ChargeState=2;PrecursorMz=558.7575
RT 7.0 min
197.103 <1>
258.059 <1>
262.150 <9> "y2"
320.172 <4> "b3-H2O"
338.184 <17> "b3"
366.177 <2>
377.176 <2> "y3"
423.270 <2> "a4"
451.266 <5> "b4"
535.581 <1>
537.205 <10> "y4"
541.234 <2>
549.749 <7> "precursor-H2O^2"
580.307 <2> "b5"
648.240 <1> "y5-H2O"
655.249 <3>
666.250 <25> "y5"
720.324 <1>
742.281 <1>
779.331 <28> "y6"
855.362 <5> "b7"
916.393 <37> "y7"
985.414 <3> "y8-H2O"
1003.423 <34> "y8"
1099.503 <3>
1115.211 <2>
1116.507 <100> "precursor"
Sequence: ISHLEC(+57.02)DSR
Match confidence: very high
PTMs: carbamidomethylation on C6; Elemental formula: C44H73N15O17S; Matched intensity: 94%; Backbone bonds with an ion: 7 of 8; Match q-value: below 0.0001; From protein: UDP-N-acetylmuramoyl-L-alanyl-D-glutamate--2,6-diaminopimelate ligase (murE, B2UPL3); Position in protein: 23-31; Taxon: Akkermansia muciniphila; Order taken from the database: S8-R9

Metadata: The origin of the sample is Akkermansia muciniphila ATCC BAA-835. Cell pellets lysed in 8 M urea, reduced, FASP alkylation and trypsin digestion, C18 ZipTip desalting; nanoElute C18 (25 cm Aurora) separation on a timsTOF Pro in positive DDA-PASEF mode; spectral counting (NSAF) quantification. The sample: strain: ATCC BAA-835; treatment: monoculture; medium: BHI base medium; material: cell pellet; time: 24 h. The peptides come from proteins digested with trypsin. MS/MS acquired on timsTOF Pro.